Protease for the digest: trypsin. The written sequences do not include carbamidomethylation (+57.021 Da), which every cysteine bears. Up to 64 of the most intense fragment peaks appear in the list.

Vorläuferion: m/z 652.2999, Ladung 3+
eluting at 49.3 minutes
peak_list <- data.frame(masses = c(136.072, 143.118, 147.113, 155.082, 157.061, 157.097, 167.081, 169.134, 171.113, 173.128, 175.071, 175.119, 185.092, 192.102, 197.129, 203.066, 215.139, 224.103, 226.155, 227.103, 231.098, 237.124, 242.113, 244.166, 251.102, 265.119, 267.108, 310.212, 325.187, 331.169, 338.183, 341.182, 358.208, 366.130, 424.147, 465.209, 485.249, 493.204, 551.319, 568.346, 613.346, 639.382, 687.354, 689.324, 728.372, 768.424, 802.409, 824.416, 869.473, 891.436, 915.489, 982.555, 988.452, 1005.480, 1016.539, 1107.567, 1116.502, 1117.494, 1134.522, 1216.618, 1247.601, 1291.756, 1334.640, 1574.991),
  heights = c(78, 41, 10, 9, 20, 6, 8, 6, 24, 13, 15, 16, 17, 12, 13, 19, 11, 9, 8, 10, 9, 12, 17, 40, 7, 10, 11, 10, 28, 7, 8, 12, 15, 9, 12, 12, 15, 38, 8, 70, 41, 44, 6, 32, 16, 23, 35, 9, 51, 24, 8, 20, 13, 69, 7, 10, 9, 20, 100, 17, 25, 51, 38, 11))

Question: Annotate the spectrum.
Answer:
mz,ion
175.071,a2
175.119,y1
203.066,b2
224.103,GPS-H2O internal
242.113,GPS internal
338.183,y2
366.130,b3
485.249,y3
613.346,y4
728.372,y5
891.436,y6
988.452,y7-NH3
1005.480,y7
1116.502,y8-H2O
1117.494,y8-NH3
1134.522,y8
1247.601,y9
1334.640,y10

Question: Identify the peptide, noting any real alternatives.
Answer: SDYTGPSIENYDKFYR
Estimated confidence: confident
Probably co-isolated: VAPEEHPVLLTEAPLNPK/3 at m/z 652.03, with y1 147.113, b2 171.113, y2 244.166, y3 358.208, y5 568.346, y6 639.382, y7 768.424, y8 869.473, y9 982.555, y12 1291.756